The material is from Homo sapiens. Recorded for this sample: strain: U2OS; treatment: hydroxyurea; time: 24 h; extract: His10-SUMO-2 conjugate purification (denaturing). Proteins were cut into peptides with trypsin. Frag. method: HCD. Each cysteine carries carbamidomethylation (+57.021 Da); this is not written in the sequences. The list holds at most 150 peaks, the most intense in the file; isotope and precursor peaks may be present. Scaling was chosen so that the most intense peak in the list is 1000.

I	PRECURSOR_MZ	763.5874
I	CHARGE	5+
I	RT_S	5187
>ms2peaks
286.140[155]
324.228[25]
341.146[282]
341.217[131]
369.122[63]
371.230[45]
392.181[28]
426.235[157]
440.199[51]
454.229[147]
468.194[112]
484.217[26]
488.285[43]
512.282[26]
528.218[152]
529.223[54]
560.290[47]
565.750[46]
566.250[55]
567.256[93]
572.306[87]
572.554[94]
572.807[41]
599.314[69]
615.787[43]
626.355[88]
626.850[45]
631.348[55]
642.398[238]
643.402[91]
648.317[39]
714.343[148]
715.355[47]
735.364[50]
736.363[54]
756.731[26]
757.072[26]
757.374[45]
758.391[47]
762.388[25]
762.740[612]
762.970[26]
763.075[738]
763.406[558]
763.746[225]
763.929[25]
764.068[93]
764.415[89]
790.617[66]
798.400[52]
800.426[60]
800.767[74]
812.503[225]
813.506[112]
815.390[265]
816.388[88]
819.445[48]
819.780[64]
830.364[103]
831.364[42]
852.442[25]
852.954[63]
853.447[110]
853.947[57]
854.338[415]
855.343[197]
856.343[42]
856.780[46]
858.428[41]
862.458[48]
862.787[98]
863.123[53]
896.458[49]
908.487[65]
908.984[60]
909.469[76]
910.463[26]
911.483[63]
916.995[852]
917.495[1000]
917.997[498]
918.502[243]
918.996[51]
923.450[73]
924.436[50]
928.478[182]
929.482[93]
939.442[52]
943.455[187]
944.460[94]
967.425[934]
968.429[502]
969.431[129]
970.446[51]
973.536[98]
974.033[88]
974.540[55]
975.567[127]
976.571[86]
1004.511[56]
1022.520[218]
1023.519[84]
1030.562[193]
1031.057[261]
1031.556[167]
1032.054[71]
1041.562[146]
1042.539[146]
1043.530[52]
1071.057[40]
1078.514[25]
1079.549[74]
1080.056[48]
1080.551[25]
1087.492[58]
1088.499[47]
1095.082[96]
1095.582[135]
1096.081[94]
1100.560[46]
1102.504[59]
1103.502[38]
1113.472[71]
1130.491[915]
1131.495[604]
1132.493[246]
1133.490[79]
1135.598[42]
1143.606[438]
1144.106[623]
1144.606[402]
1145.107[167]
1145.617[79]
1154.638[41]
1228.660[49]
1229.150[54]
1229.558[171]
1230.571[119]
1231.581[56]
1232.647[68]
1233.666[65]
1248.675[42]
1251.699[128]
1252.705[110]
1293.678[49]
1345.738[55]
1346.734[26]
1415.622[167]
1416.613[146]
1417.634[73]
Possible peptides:
  (carb)-FEAHPNDLYVEGLPENIPFRSPSWYGIPRLEK	0.99
Modifications: carbamylation on the N-terminus; Molecular formula: C177H257N45O50; Precursor error: +1.4 ppm; Matched intensity: 62%; Protein: General transcription factor II-I (GTF2I, P78347); Taxon: Homo sapiens; Measured neutral mass: 3812.901 Da
Annotated peaks: VEG internal at 286.140, PEN internal at 341.146, y3-H2O+ at 371.230, DLY internal at 392.181, LPEN internal at 454.229, b8++ at 484.217, y8++ at 488.285, b4+ at 528.218, b4+ M+1 at 529.223, b9++ at 565.750, b9++ M+1 at 566.250, y5+ at 642.398, y5+ M+1 at 643.402, y20+++ at 800.426, y20+++ M+1 at 800.767, y7+ at 812.503, y7+ M+1 at 813.506, y21+++ at 819.445, y21+++ M+1 at 819.780, b7+ at 854.338, b7+ M+1 at 855.343, b7+ M+2 at 856.343, y22+++ at 862.458, y22+++ M+1 at 862.787, y22+++ M+2 at 863.123, y15-NH3++ at 908.487, y15-NH3++ M+1 at 908.984, y15++ at 916.995, y15++ M+1 at 917.495, y15++ M+2 at 917.997, y15++ M+3 at 918.502, b8+ at 967.425, b8+ M+1 at 968.429, b8+ M+2 at 969.431, y16++ at 973.536, y16++ M+1 at 974.033, y16++ M+2 at 974.540, y8+ at 975.567, y8+ M+1 at 976.571, y17++ at 1030.562, y17++ M+1 at 1031.057, y17++ M+2 at 1031.556, y17++ M+3 at 1032.054, y18++ at 1095.082, y18++ M+1 at 1095.582, y18++ M+2 at 1096.081, a9+ at 1102.504, a9+ M+1 at 1103.502, b9-NH3+ at 1113.472, b9+ at 1130.491, b9+ M+1 at 1131.495, b9+ M+2 at 1132.493, b9+ M+3 at 1133.490, y19++ at 1143.606, y19++ M+1 at 1144.106, y19++ M+2 at 1144.606, y19++ M+3 at 1145.107, y21++ at 1228.660, b10+ at 1229.558, b10+ M+1 at 1230.571, b10+ M+2 at 1231.581, y10+ at 1248.675, y11+ at 1345.738, y11+ M+1 at 1346.734, b12+ at 1415.622